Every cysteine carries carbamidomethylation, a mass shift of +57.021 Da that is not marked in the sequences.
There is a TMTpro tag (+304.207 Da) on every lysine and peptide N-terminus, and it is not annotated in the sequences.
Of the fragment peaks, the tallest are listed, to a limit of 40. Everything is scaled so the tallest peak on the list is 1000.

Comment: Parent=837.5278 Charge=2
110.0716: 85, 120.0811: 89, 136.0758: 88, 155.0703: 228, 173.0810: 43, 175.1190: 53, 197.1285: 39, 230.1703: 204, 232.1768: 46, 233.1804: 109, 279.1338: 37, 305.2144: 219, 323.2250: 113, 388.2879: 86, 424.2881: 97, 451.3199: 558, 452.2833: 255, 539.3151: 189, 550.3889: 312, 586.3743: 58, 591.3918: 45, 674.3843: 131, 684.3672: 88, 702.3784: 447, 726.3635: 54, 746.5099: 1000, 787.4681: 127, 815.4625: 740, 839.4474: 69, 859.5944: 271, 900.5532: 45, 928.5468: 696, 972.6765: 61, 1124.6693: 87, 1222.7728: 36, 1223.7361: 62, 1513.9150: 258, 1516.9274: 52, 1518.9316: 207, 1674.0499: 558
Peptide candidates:
  FSYILPVVK | 99%
PTMs: only the fixed ones
Calculated monoisotopic mass: 1673.0413 Da
Intensity explained: 78%
Source protein: Plexin-D1 (PLXND1, A0A9F5IL15)
Organism: Python bivittatus
Precursor neutral mass: 1673.041 Da
Order not fixed by the main ion series: P6-V7
Assignments: 451.3199 is y1 | 550.3889 is y2 | 746.5099 is y4 | 859.5944 is y5 | 972.6765 is y6 | 1222.7728 is y8 | 452.2833 is b1 | 539.3151 is b2 | 702.3784 is b3 | 815.4625 is b4 | 928.5468 is b5 | 1124.6693 is b7 | 1223.7361 is b8 | 684.3672 is b3-H2O | 424.2881 is a1 | 674.3843 is a3 | 787.4681 is a4 | 900.5532 is a5 | 1674.0499 is prec | 197.1285 is PV internal | 120.0811 is immonium F | 136.0758 is immonium Y | 305.2144 is cleaved tag

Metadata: Species sampled: Python bivittatus. The sample: material: heart ventricle tissue; mixed: pooled feeding timepoints (TMT multiplex). Digested with trypsin. Data were collected on Q Exactive HF-X. Fragments with a clear isotope pattern were recalculated as singly charged ions.